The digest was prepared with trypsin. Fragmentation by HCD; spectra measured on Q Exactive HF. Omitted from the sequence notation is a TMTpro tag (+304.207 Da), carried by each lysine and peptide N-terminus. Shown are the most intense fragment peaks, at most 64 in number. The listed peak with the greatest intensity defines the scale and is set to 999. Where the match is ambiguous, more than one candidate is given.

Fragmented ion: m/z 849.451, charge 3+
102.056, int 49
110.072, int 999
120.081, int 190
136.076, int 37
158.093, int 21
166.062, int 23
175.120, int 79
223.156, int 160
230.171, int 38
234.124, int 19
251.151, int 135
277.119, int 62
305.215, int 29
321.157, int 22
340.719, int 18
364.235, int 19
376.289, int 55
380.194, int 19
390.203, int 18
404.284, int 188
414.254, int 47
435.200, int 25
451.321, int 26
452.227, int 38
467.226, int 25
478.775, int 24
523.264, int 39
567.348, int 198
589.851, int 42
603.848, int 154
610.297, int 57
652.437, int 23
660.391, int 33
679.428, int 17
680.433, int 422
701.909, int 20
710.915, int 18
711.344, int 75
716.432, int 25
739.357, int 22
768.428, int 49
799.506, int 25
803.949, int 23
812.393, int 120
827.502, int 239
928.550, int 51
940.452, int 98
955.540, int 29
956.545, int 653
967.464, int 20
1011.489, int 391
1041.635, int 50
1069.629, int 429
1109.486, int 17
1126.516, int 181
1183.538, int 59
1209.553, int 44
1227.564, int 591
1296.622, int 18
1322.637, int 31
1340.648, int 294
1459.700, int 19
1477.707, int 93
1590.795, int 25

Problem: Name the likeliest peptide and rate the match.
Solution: VYLFELHITDAQTTSAGGYR
ID confidence: confident, 99%

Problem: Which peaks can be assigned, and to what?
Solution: immonium H = 110.07; b5 = 956.55; y12 = 1227.56; b6 = 1069.63; b3 = 680.43; y10 = 1011.49; y13 = 1340.65; b4 = 827.50; b2 = 567.35; immonium F = 120.08; b1 = 404.28; y11 = 1126.52; internal LH-CO = 223.16; b7²⁺ = 603.85; internal LH = 251.15; y8 = 812.39; y9 = 940.45; y14 = 1477.71; y1 = 175.12; y7 = 711.34; internal FE = 277.12; y6 = 610.30; a1 = 376.29; a5 = 928.55; a6 = 1041.64; b10²⁺ = 768.43; immonium E = 102.06; y12-H2O = 1209.55; y5 = 523.26; y4 = 452.23; immonium Y = 136.08; b8²⁺ = 660.39; y13-H2O = 1322.64; cleaved tag = 305.22; y4-NH3 = 435.20; a4 = 799.51; y15 = 1590.80; internal HITD = 467.23; b11²⁺ = 803.95; a3 = 652.44; y14²⁺ = 739.36; y2-NH3 = 321.16; y1-NH3 = 158.09; b9-H2O²⁺ = 701.91; internal ELH = 380.19; internal LHI = 364.24; y14-H2O = 1459.70; internal LFE = 390.20; b9²⁺ = 710.92; y11-NH3 = 1109.49

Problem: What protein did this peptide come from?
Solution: Myosin-binding protein C, cardiac-type (Mybpc3, O70468), residues 217 to 236.

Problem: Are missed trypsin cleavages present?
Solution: There are none.

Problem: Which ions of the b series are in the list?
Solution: b1, b2, b3, b4, b5, b6, b7, b8, b9, b10 and b11.

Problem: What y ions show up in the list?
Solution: y1, y4, y5, y6, y7, y8, y9, y10, y11, y12, y13, y14 and y15.